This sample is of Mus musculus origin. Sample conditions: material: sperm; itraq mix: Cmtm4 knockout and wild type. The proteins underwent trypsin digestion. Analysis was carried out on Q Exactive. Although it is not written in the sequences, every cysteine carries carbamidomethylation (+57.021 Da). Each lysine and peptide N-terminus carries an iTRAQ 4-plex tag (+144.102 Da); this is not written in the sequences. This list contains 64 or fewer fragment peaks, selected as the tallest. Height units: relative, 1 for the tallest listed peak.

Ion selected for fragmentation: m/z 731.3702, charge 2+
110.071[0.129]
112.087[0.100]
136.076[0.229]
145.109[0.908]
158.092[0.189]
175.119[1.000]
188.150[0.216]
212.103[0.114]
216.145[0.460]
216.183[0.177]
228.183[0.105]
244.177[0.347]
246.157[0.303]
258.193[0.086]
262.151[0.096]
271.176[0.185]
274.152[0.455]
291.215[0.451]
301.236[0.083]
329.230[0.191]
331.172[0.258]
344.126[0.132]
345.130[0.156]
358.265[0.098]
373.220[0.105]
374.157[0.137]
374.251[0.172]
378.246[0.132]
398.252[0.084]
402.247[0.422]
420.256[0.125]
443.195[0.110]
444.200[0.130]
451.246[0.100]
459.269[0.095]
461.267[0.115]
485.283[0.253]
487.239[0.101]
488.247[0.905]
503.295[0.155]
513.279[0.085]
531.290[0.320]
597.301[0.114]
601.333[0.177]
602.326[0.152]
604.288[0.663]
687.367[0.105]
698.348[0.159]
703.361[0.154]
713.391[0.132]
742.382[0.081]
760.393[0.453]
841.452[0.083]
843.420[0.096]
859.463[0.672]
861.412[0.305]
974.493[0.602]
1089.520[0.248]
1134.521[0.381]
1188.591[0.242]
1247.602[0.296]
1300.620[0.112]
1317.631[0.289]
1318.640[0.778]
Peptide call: EVDLYTGYTTR (0.99)
Modified residues: only the fixed ones
Chemical formula: C62[13C]3H100N15[15N]O22
Backbone bonds with an ion: 7 of 10
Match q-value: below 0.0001
Residues whose order the peaks leave open: G7-T10
Explained peaks:
175.119,y1
597.301,y5
698.348,y6
861.412,y7
974.493,y8
1089.520,y9
1188.591,y10
274.152,b1
373.220,b2
488.247,b3
601.333,b4
158.092,y1-NH3
246.157,a1
112.087,immonium R-NH3
136.076,immonium Y
145.109,tag ion